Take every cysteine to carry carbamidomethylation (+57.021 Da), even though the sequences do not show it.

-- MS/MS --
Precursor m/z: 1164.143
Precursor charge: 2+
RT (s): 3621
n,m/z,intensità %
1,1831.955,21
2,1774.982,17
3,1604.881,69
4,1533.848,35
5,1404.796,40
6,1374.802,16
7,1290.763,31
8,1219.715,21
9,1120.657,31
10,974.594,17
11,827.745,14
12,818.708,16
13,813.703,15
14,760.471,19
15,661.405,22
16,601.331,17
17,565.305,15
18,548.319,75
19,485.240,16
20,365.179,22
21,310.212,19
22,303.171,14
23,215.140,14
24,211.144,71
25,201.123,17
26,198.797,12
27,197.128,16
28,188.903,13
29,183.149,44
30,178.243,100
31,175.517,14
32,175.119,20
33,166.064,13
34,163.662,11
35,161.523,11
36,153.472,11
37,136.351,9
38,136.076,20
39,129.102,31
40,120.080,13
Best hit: PLVENGIAENAVFNVVLPYIR (almost certain)
Explained intensity: 55%
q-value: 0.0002
Peptide ends: one end was not made by the enzyme
Residues whose order the peaks leave open: P1-L2, E4-N5, G6-I7, F13-V15, P18-I20
Peaks accounted for:
- 120.080: immonium F
- 136.076: immonium Y
- 175.119: y(1)
- 183.149: a(2)
- 211.144: b(2)
- 310.212: b(3)
- 548.319: y(4)
- 661.405: y(5)
- 760.471: y(6)
- 1120.657: y(9)
- 1219.715: y(10)
- 1290.763: y(11)
- 1404.796: y(12)
- 1533.848: y(13)
- 1604.881: y(14)
- 1774.982: y(16)

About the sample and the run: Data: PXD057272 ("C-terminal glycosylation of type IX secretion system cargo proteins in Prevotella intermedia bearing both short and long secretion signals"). Sampled organism(s): Prevotella intermedia ATCC 25611 = DSM 20706. Proteolysis: trypsin. Note that the instrument was Orbitrap Fusion Lumos.